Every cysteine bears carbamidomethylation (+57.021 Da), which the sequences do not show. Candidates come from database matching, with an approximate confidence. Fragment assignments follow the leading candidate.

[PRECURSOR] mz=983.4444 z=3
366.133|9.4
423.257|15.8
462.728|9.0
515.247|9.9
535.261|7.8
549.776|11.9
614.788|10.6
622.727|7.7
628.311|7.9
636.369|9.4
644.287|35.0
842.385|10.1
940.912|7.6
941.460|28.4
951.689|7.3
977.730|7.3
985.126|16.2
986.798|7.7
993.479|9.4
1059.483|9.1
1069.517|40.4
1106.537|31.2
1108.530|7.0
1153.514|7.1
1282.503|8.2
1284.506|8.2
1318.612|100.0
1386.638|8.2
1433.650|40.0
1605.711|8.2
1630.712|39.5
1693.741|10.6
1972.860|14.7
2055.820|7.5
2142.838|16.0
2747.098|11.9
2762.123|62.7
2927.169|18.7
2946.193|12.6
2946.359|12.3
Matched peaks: 423.257 is y3; 515.247 is b4; 535.261 is b9 2+; 628.311 is b10 2+; 636.369 is y5; 644.287 is b5; 842.385 is b7; 941.460 is b8; 1069.517 is b9; 1106.537 is y9; 1318.612 is y11; 1386.638 is b11; 1433.650 is y12; 1630.712 is b13; 1693.741 is y14
ID: KEQEEPTVQWMEDPDPEDENVYLK
P(correct): 0.99
Elemental formula: C128H190N30O48S; Monoisotopic mass: 2947.3069 Da; Intensity explained: 56%; Bonds covered: 12 of 23; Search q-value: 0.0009; Species: Mus musculus; Measured neutral mass: 2947.311 Da

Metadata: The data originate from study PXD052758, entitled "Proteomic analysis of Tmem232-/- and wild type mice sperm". Taxonomy: Mus musculus. Sample details: material: sperm from caudal epididymis; time: 8 weeks old; multiplexed genotypes: Tmem232 knockout and wild type. Proteins were digested with trypsin. For these measurements the instrument was timsTOF Pro. The peak lists were processed by MaxQuant, which moves fragments of known charge to their 1+ m/z.